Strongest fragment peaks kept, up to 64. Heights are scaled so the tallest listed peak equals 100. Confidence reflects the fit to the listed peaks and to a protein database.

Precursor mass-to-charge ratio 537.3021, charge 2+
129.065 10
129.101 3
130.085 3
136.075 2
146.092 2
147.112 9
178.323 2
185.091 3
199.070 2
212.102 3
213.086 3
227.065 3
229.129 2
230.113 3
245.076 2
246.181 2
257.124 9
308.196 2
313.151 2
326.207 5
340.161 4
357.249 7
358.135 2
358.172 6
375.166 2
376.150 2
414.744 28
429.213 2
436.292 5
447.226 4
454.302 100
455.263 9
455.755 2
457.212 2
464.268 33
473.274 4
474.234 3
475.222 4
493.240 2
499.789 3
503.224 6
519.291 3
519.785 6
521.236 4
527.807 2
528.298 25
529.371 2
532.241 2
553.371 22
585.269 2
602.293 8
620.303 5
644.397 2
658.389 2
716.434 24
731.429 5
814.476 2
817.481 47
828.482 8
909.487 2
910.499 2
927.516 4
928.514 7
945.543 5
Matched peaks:
y4: 454.302
y7: 817.481
y8-H2O^2: 464.268
precursor-H2O^2: 528.298
y6: 716.434
y5: 553.371
b2: 129.065
b3: 257.124
y1: 147.112
b6-H2O: 602.293
y3: 357.249
y8-NH3: 928.514
b4: 358.172
b5-H2O: 503.224
y4-H2O: 436.292
b6: 620.303
y8: 945.543
b4-H2O: 340.161
y8^2: 473.274
b5: 521.236
y1-NH3: 130.085
y9-H2O^2: 499.789
y1-H2O: 129.101
QT internal: 230.113
QT-H2O internal: 212.102
PPL internal: 308.196
immonium Y: 136.075
a5: 493.240
a3: 229.129
b9-H2O: 909.487
Proposed sequence: GAQTYVPPLK (prob. 0.99)
Share of listed intensity explained: 74%; Precursor neutral mass: 1072.590 Da; Order taken from the database: G1-A2, P8-L9

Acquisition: Species in the dataset: Yarrowia lipolytica and Rhodotorula toruloides. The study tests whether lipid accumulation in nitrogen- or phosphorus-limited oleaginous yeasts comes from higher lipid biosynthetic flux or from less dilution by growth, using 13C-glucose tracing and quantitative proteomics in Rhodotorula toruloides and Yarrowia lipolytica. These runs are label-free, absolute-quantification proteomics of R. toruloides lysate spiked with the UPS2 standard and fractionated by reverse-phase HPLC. Sample conditions: strain: IFO0880; material: cells; method: label-free data-dependent acquisition, Orbitrap Fusion Lumos. Protein cleavage by trypsin. The experiment used HCD for fragmentation.